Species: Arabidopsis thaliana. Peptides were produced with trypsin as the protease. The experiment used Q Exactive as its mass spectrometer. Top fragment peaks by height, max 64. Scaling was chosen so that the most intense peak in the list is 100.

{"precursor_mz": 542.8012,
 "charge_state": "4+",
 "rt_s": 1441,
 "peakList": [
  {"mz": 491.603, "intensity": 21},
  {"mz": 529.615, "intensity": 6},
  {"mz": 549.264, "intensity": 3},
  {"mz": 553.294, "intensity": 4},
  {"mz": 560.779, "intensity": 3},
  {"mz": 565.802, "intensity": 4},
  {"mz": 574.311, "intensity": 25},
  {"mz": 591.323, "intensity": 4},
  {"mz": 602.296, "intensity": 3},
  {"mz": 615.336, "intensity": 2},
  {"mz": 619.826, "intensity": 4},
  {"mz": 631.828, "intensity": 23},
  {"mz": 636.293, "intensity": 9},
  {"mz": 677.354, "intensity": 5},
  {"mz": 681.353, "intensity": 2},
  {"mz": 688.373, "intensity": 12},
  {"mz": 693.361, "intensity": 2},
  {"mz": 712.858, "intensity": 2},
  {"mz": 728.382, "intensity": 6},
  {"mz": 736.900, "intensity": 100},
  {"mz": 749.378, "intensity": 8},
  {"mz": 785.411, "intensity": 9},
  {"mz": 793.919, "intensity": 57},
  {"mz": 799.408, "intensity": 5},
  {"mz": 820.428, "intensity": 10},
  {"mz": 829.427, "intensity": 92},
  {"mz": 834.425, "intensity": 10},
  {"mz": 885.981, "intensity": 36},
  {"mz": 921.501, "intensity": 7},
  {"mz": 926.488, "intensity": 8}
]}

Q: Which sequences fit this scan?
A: VINALANPIDGRGKISASESR
Match probability: 99%
Competing matches: nothing close

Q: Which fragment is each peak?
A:
y14^3	491.603
y15^3	529.615
y5	549.264
y16^3	553.294
y11-NH3^2	565.802
y11^2	574.311
y12^2	631.828
y6	636.293
y13^2	688.373
y14-NH3^2	728.382
y14^2	736.900
y7	749.378
y15-NH3^2	785.411
y15^2	793.919
y16-H2O^2	820.428
y16^2	829.427
y17^2	885.981
y18^2	921.501

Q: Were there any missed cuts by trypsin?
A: Missed cleavages: 2; C-terminal to R12 and K14.